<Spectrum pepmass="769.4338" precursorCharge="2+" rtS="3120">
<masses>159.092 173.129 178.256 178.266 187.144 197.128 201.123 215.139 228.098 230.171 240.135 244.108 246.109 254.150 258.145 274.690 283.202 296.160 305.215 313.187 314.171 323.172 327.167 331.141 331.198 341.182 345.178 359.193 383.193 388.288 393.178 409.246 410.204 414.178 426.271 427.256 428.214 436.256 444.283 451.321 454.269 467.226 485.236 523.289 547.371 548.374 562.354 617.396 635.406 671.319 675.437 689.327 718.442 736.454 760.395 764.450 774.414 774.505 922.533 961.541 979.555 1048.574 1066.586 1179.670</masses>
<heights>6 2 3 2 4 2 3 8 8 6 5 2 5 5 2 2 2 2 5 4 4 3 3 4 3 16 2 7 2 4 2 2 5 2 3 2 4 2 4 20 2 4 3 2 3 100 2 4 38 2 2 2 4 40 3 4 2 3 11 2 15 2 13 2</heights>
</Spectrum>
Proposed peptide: LTGSLSGWTSPK(+304.21)
Assignment confidence: 99%
Modified residues: a TMTpro tag on K12
Calculated monoisotopic mass: 1536.8472 Da
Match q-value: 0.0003
Taxon: Mus musculus
Residues whose order the peaks leave open: L1-T2, G3-S4
Peak annotations: 548.374 (y(2)); 736.454 (y(4)); 635.406 (y(3)); 451.321 (y(1)); 341.182 (b(4)-H2O); 979.555 (y(6)); 1066.586 (y(7)); 922.533 (y(5)); 215.139 (b(2)); 228.098 (int(TGS-H2O)); 359.193 (b(4)); 159.092 (immonium W); 246.109 (int(TGS)); 254.150 (b(3)-H2O); 240.135 (int(GSL-H2O)); 305.215 (cleaved tag); 187.144 (a(2)); 617.396 (y(3)-H2O); 331.141 (int(SGW)); 718.442 (y(4)-H2O); 331.198 (a(4)); 201.123 (int(SL)); 1048.574 (y(7)-H2O); 197.128 (b(2)-H2O); 258.145 (int(GSL)); 454.269 (b(5)-H2O); 345.178 (int(GSLS)); 173.129 (int(SL-CO)); 244.108 (int(GW)); 961.541 (y(6)-H2O); 1179.670 (y(8))

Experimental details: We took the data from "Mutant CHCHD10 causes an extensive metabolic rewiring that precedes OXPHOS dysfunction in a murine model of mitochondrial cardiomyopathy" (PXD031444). Sample species: Mus musculus. Experimental condition: material: heart. The proteins were cleaved with trypsin. The peptide ions were fragmented by HCD; the mass spectrometer was Orbitrap Fusion Lumos.